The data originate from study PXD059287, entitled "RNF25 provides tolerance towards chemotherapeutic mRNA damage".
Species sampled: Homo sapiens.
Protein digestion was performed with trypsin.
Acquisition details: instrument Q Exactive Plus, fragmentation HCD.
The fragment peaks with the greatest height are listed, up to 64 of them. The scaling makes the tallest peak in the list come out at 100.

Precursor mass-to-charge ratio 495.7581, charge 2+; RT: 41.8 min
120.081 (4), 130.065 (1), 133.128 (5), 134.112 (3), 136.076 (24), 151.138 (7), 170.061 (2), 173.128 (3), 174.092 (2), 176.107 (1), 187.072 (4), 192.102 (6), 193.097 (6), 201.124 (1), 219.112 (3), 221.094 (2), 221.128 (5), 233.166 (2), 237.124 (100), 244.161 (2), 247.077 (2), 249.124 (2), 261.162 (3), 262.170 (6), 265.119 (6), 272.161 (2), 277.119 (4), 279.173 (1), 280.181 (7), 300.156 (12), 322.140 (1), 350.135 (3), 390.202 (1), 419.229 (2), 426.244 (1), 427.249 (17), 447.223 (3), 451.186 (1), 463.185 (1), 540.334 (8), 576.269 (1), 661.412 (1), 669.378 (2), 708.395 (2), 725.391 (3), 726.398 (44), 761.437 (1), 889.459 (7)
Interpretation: TYGEIFEK[Label:2H(4)] [99%]
PTMs: a SILAC label on K8
Molecular formula: C46H63[2H]4N9O15
Monoisotopic mass: 989.5008 Da
Precursor mass error: +0.9 ppm
Cleavages seen: 7 of 7
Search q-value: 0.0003
From protein: NADH dehydrogenase [ubiquinone] 1 subunit C2 (NDUFC2, O95298)
Order not shown by the fragments: none
Fragment matches:
mz,ion
120.081,immonium F
133.128,y1-H2O
134.112,y1-NH3
136.076,immonium Y
151.138,y1
187.072,internal GE
193.097,internal YG-CO
221.094,internal YG
233.166,internal IF-CO
237.124,a2
249.124,internal FE-CO
261.162,internal IF
262.170,y2-H2O
265.119,b2
277.119,internal FE
280.181,y2
300.156,internal GEI
322.140,b3
350.135,internal YGE
390.202,internal EIF
427.249,y3
447.223,internal GEIF
451.186,b4
540.334,y4
669.378,y5
726.398,y6
889.459,y7